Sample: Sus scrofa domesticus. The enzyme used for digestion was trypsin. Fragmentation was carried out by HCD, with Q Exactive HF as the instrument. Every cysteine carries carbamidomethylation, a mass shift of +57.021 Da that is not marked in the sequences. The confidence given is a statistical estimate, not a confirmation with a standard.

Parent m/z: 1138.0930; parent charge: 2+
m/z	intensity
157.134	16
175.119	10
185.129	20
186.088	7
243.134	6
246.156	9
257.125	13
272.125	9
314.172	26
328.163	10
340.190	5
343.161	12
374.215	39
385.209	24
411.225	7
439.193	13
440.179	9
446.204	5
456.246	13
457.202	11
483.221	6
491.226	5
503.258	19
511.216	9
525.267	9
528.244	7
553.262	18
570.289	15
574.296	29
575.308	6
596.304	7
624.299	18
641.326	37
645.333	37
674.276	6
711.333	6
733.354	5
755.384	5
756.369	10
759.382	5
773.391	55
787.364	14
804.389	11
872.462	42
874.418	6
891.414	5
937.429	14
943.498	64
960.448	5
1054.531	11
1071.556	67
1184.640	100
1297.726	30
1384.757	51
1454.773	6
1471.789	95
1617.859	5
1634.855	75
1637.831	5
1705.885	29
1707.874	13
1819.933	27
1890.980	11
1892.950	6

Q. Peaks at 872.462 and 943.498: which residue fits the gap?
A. The observed gap, 71.036, agrees with the residue mass of alanine (A), 71.037.

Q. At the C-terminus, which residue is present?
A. Arginine, R.

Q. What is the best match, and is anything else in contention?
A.
#1 AIEAANAYSSILQAVQAAEGAAR [99%]

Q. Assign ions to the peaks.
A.
| m/z | ion |
|---|---|
| 1184.640 | y12 |
| 1471.789 | y15 |
| 1634.855 | y16 |
| 1071.556 | y11 |
| 943.498 | y10 |
| 773.391 | y8 |
| 1384.757 | y14 |
| 872.462 | y9 |
| 374.215 | y4 |
| 645.333 | y7 |
| 641.326 | b7 |
| 1297.726 | y13 |
| 1705.885 | y17 |
| 574.296 | y6 |
| 1819.933 | y18 |
| 314.172 | b3 |
| 385.209 | b4 |
| 185.129 | b2 |
| 503.258 | y5 |
| 553.262 | b6-NH3 |
| 624.299 | b7-NH3 |
| 157.134 | a2 |
| 570.289 | b6 |
| 787.364 | b8-NH3 |
| 257.125 | internal AAN |
| 456.246 | b5 |
| 1054.531 | y11-NH3 |
| 804.389 | b8 |
| 1890.980 | y19 |
| 328.163 | internal AANA |
| 175.119 | y1 |
| 756.369 | y8-NH3 |
| 246.156 | y2 |
| 272.125 | internal EAA |
| 186.088 | internal AN |
| 243.134 | internal IE |
| 1454.773 | y15-NH3 |
| 960.448 | b10-H2O |
| 755.384 | y8-H2O |
| 891.414 | b9 |

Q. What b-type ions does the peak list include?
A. b2, b3, b4, b5, b6, b7, b8 and b9.